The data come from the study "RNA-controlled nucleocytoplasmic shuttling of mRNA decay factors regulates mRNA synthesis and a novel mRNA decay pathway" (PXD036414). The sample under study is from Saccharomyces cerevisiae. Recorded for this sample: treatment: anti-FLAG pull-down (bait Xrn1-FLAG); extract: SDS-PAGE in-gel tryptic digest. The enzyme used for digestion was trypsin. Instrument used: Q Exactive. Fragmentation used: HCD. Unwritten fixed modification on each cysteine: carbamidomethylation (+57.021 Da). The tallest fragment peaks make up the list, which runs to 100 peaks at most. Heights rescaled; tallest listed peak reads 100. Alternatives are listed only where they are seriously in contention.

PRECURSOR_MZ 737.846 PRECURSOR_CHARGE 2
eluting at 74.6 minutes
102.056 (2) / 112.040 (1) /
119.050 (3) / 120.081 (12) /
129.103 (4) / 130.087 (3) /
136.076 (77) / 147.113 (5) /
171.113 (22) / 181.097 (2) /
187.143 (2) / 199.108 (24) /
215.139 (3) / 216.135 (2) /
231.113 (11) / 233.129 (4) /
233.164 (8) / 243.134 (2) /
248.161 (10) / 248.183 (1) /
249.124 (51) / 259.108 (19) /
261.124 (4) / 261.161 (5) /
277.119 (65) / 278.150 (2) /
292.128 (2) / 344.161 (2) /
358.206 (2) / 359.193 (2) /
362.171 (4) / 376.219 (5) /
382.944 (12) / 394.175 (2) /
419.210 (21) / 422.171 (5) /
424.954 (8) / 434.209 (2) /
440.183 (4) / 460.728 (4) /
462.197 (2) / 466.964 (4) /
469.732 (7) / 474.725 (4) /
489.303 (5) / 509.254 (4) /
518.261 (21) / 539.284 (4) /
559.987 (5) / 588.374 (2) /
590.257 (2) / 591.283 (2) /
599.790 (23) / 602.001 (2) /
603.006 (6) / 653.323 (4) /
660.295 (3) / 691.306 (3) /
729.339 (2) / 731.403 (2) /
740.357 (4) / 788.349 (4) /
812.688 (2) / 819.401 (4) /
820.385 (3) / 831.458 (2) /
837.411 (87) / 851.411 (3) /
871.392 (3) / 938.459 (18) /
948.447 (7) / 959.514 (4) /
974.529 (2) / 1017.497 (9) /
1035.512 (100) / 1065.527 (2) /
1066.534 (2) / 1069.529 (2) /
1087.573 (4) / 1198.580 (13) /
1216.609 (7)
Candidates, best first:
  EFYPTPSNYQTK (0.99)
Mods: none
Molecular formula: C68H95N15O22
Monoisotopic mass: 1473.6776 Da
Taxon: Saccharomyces cerevisiae
Neutral mass: 1473.677 Da
Stretches of unproven order: E1-F2
Fragment annotation: 1035.512 = y9, 837.411 = y7, 136.076 = immonium Y, 277.119 = b2, 249.124 = a2, 199.108 = int. PT, 599.790 = y10(2+), 171.113 = int. PT-CO, 419.210 = y7(2+), 518.261 = y9(2+), 259.108 = b2-H2O, 938.459 = y8, 1198.580 = y10, 120.081 = immonium F, 248.161 = y2, 1017.497 = y9-H2O, 469.732 = y8(2+), 147.113 = y1, 376.219 = y3, 422.171 = b3-H2O, 819.401 = y7-H2O, 362.171 = y6-NH3(2+), 539.284 = y4, 440.183 = b3, 509.254 = y9-H2O(2+), 460.728 = y8-H2O(2+), 261.124 = int. YP, 233.129 = int. YP-CO, 740.357 = y6, 653.323 = y5, 129.103 = y1-H2O, 820.385 = y7-NH3, 660.295 = int. PTPSNY, 691.306 = int. PSNYQT, 130.087 = y1-NH3, 181.097 = int. PT-H2O, 590.257 = int. PSNYQ, 102.056 = a1, 462.197 = int. PSNY, 359.193 = y3-NH3, 591.283 = y10-NH3(2+), 292.128 = int. YQ, 729.339 = prec-NH3(2+), 358.206 = y3-H2O